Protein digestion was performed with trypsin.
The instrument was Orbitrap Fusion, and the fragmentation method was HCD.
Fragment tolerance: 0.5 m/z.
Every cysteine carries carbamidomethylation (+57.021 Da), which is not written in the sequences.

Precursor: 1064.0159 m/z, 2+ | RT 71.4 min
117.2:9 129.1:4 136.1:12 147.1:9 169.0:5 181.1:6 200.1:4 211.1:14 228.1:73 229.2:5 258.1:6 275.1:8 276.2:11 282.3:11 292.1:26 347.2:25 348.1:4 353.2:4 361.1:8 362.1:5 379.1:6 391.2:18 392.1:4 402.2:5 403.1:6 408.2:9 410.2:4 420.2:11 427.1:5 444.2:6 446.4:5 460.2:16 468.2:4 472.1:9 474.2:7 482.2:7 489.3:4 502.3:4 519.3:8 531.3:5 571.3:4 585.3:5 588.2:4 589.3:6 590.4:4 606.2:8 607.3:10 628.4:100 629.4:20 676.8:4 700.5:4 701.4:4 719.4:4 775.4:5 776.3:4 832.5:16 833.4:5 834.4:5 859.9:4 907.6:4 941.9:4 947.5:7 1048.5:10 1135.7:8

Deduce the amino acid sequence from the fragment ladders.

The precursor m/z of 1064.0159 at charge 2+ translates to a neutral mass of 2126.017 Da.

y-ion series, C-terminus onward, starting at 19.018 (water plus a proton):
y1 147.1: +128.1 = K/Q
y2 276.2: +129.1 = E
y3 347.2: +71.0 = A
y4 460.2: +113.0 = L/I
y5 531.3: +71.1 = A
y6 628.4: +97.1 = P
y7 775.4: +147.0 = F
y8 832.5: +57.1 = G
y9 947.5: +115.0 = D
y10 1048.5: +101.0 = T
y11 1135.7: +87.2 = S
Interval from the last y ion to the full peptide (MH+): 991.3 = an unassigned stretch

Beginning at a proton (1.007), read the b ions from the N-terminus:
b2 228.1: +227.1 = a mass that would fit A + R, or K/Q + V, or L/I + N
b3 391.2: +163.1 = Y
b4 519.3: +128.1 = K/Q
b5 606.2: +86.9 = S
b6 719.4: +113.2 = L/I
b7 834.4: +115.0 = D

From b 834.4, y 1135.7 and the neutral mass: 157.9 = a mass that would fit A + S, or G + T

Combined: [227.1]Y(K/Q)SLD[157.9]STDGFPALAE(K/Q). These steps give only the mass of each gap. L = Leu or Ile.

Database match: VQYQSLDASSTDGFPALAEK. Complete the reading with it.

227.1: VQ, 227.127 by calculation
157.9: AS, 158.069 by calculation
Calculated mass 2126.017 Da; observed 2126.017 Da.

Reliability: confident, 99%
Annotated peaks: y6+ at 628.4, b2+ at 228.1, y3+ at 347.2, y6+ 13C at 629.4, b3+ at 391.2, y4+ at 460.2, y8+ at 832.5, b2-NH3+ at 211.1, Y immonium at 136.1, y2+ at 276.2, y10+ at 1048.5, y1+ at 147.1, b4+ at 519.3, b5+ at 606.2, y11+ at 1135.7, y9+ at 947.5, y2-H2O+ at 258.1, b5-NH3+ at 589.3, b7+ at 834.4, y5+ at 531.3, y8+ 13C at 833.4, y7+ at 775.4, y1-H2O+ at 129.1, b5-H2O+ at 588.2, b6-H2O+ at 701.4, b4-NH3+ at 502.3, a2+ at 200.1, b3+ 13C at 392.1, b6+ at 719.4